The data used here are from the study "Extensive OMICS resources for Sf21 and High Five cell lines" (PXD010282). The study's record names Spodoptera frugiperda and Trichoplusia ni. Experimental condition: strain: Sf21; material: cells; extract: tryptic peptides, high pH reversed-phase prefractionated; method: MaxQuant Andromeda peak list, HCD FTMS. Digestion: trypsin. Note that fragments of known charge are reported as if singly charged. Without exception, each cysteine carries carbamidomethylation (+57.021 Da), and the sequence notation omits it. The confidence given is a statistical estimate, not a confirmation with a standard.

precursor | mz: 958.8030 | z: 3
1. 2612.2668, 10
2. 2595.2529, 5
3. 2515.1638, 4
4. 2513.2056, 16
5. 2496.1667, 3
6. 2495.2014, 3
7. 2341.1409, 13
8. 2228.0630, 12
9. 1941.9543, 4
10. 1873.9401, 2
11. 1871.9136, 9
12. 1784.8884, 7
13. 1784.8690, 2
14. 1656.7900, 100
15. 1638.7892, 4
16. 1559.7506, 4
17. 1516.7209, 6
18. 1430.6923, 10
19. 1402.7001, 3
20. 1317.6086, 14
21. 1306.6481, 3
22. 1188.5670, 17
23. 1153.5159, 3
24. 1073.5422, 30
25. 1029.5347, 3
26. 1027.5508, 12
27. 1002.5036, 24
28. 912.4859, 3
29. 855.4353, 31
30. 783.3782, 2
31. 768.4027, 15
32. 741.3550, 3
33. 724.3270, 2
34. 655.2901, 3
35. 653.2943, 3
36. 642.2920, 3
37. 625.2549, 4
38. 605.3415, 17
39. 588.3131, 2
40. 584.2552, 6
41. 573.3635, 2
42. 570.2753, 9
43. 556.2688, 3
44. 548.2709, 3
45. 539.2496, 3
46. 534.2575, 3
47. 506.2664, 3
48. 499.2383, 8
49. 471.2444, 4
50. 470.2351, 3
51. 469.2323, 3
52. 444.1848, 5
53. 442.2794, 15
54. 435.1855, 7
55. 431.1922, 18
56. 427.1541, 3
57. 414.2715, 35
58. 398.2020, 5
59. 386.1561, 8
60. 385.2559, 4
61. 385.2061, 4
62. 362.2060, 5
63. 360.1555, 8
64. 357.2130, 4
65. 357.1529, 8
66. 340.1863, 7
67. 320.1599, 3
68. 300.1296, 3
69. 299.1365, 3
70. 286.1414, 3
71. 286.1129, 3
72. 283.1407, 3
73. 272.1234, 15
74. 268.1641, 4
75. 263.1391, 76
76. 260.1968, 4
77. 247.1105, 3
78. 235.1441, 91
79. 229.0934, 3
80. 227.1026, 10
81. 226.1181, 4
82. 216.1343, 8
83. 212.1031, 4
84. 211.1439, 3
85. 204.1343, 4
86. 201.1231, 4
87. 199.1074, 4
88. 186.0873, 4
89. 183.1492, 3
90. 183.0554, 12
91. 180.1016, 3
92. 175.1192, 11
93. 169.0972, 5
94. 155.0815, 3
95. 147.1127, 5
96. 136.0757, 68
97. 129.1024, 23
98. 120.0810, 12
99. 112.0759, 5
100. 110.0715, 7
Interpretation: VYVGDLGNNASKPELEDAFSYYGPLR 99%
Elemental formula: C130H192N32O42
Calculated mass: 2873.3872 Da
Mass error: -0.0 ppm
Share of listed intensity explained: 73%
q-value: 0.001
Protein's organism: Spodoptera frugiperda
Precursor neutral mass: 2873.387 Da
Peak annotations: 1656.7900 y14 | 235.1441 a2 | 263.1391 b2 | 136.0757 imm(Y) | 855.4353 y7 | 1073.5422 y9 | 1002.5036 y8 | 605.3415 y5 | 1188.5670 y10 | 2513.2056 y23 | 442.2794 y4 | 768.4027 y6 | 272.1234 int. VGD | 1317.6086 y11 | 2341.1409 y21 | 120.0810 imm(F) | 2228.0630 y20 | 175.1192 y1 | 227.1026 int. PE | 2612.2668 y24 | 1430.6923 y12 | 1871.9136 y16 | 357.1529 int. GNNA | 216.1343 int. SK | 1784.8884 y15 | 435.1855 int. YVGD | 340.1863 int. PEL | 584.2552 int. PELED | 362.2060 b3 | 2595.2529 y24-NH3 | 268.1641 int. GPL | 385.2559 y3 | 199.1074 int. PE-CO | 1559.7506 y13 | 186.0873 int. NA | 385.2061 int. VGDL | 1638.7892 y14-H2O | 2496.1667 y23-NH3 | 534.2575 b5 | 211.1439 int. PL | 286.1129 int. GNN | 183.1492 int. PL-CO | 155.0815 int. GP | 1306.6481 y24^2 | 286.1414 int. GDL | 229.0934 int. NN | 2495.2014 y23-H2O | 469.2323 int. PELE | 655.2901 int. PELEDA | 300.1296 int. NNA | 320.1599 int. YVG | 588.3131 y5-NH3